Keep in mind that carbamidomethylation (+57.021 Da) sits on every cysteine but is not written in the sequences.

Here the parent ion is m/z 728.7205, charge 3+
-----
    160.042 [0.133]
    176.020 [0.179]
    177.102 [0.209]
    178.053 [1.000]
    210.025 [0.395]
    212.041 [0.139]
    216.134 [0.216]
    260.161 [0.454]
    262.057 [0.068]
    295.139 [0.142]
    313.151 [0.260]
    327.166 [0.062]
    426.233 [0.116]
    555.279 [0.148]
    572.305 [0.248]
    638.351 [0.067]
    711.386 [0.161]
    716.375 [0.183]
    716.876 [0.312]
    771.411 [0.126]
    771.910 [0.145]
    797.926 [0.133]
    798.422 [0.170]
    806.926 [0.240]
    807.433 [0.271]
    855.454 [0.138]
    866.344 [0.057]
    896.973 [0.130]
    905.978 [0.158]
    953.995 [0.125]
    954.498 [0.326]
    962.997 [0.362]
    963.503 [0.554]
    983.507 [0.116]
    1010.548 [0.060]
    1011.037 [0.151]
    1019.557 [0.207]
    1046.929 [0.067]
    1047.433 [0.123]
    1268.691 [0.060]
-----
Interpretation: ESKPLTAQQTTKLDAPTNLQ
Confidence in the match: fairly confident
Theoretical neutral mass: 2183.1434 Da | Protein match: Fibronectin (FN1, P02751) | Location: 985-1004 | Organism: Homo sapiens | Measured neutral mass: 2183.140 Da | Peptide ends: one end was not made by the enzyme
Interpreted peaks:
| m/z | ion |
|---|---|
| 216.13 | internal-SK |
| 260.16 | y2 |
| 295.14 | internal-PTN-H2O |
| 313.15 | internal-PTN |
| 327.17 | b3-H2O |
| 426.23 | internal-PTNL |
| 555.28 | y5-NH3 |
| 572.31 | y5 |
| 638.35 | b6-H2O |
| 771.41 | b14(2+) |
| 771.91 | b14(2+) M+1 |
| 797.93 | b15-H2O(2+) |
| 798.42 | b15-NH3(2+) |
| 806.93 | b15(2+) |
| 807.43 | b15(2+) M+1 |
| 855.45 | b8 |
| 896.97 | b17-H2O(2+) |
| 905.98 | b17(2+) |
| 954.00 | b18-H2O(2+) |
| 954.50 | b18-NH3(2+) |
| 963.00 | b18(2+) |
| 963.50 | b18(2+) M+1 |
| 983.51 | b9 |
| 1010.55 | b19-H2O(2+) |
| 1011.04 | b19-NH3(2+) |
| 1019.56 | b19(2+) |

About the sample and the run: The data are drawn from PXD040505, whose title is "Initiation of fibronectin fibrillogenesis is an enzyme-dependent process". The sample derives from Homo sapiens. The digest was prepared with trypsin. Peptides were fragmented with HCD.